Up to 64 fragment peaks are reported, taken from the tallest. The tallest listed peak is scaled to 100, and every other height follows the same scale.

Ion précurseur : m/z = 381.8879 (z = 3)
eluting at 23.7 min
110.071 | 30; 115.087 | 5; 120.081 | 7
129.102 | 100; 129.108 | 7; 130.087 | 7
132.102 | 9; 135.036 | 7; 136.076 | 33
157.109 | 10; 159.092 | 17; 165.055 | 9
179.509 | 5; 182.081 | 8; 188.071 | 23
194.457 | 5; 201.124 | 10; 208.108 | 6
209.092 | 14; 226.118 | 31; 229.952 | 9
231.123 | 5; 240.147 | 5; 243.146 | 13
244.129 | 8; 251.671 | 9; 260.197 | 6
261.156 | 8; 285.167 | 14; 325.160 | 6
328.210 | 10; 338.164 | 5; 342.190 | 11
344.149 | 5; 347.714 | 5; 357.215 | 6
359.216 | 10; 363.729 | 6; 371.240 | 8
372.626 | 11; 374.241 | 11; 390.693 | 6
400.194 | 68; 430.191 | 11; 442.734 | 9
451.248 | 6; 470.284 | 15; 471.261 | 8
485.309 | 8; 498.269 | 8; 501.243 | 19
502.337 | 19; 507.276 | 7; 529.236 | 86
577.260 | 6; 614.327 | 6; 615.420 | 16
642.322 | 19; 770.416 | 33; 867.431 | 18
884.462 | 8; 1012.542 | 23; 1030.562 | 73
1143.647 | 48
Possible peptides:
- RQDEIKNKL - 0.99
Modifications: none
Error: +1.0 ppm
Backbone bonds with an ion: 7 of 8
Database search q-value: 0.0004
From protein: Zinc finger protein 830 (ZNF830, Q96NB3)
Location: 324-332
Protein's organism: Homo sapiens
Observed mass: 1142.642 Da
Stretches of unproven order: R1-Q2
Fragment annotation:
m/z 132.102: y1
m/z 251.671: y4²⁺
m/z 260.197: y2
m/z 285.167: b2
m/z 357.215: y3-NH3
m/z 363.729: y6-H2O²⁺
m/z 371.240: int. KNK
m/z 374.241: y3
m/z 400.194: b3
m/z 442.734: b7²⁺
m/z 485.309: y4-NH3
m/z 498.269: b8-NH3²⁺
m/z 501.243: a4
m/z 502.337: y4
m/z 529.236: b4
m/z 614.327: a5
m/z 615.420: y5
m/z 642.322: b5
m/z 770.416: b6
m/z 867.431: b7-NH3
m/z 884.462: b7
m/z 1143.647: parent

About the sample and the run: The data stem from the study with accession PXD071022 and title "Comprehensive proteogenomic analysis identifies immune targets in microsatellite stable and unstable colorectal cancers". The sample under study is from Homo sapiens. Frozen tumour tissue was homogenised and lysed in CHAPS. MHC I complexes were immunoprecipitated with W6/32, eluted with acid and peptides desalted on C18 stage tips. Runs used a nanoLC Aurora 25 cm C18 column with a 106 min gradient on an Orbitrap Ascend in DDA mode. Sample details: material: primary tumor tissue (colon); clinical group: mucinous adenocarcinoma; extract: HLA class I peptides (W6/32 immunoprecipitation). No enzymatic digestion preceded the measurement of these peptides. Instrument = Orbitrap Ascend.